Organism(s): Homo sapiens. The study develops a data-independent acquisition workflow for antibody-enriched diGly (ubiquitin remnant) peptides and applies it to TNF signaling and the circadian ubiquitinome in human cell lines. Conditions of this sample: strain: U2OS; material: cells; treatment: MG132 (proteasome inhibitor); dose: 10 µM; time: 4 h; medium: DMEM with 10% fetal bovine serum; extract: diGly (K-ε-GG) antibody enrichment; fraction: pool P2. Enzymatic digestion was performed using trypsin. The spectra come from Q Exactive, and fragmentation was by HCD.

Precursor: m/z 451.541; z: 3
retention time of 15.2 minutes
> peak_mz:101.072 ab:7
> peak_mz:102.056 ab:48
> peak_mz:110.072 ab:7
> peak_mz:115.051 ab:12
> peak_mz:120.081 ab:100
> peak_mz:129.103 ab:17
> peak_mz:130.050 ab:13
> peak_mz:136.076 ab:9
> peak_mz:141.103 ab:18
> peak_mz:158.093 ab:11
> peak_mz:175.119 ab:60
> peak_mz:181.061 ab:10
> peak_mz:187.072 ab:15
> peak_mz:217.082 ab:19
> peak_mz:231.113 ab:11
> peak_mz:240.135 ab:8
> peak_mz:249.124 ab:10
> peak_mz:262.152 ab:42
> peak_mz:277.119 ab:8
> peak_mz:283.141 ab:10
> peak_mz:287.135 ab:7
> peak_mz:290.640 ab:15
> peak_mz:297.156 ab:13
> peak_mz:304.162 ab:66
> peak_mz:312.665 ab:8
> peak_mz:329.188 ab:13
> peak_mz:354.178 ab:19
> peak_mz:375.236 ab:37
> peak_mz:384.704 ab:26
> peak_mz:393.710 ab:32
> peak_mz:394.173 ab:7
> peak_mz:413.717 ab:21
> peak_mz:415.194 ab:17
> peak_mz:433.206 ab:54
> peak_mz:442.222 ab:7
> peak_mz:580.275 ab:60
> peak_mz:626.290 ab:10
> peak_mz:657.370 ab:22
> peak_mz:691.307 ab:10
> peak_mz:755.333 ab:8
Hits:
* QK(gg)ESGEFEER - probable
PTMs: a diglycine remnant of ubiquitin on K2 | Molecular formula: C55H85N17O23 | Monoisotopic mass: 1351.6004 Da | Share of listed intensity explained: 61% | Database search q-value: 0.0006 | Source protein: Telomerase protein component 1 (TEP1, Q99973) | Location: 2441-2450 | Taxon: Homo sapiens | Observed mass: 1351.601 Da
Marked peaks: [(101.07, "a1"), (102.06, "immonium E"), (120.08, "immonium F"), (158.09, "y1-NH3"), (175.12, "y1"), (187.07, "internal-GE"), (217.08, "internal-ES"), (249.12, "internal-EF-CO"), (277.12, "internal-EF"), (287.14, "y2-NH3"), (290.64, "y4++"), (304.16, "y2"), (354.18, "b2-NH3"), (415.19, "y3-H2O"), (433.21, "y3"), (580.28, "y4"), (626.29, "b5-H2O"), (691.31, "y5-H2O"), (755.33, "b6-H2O")]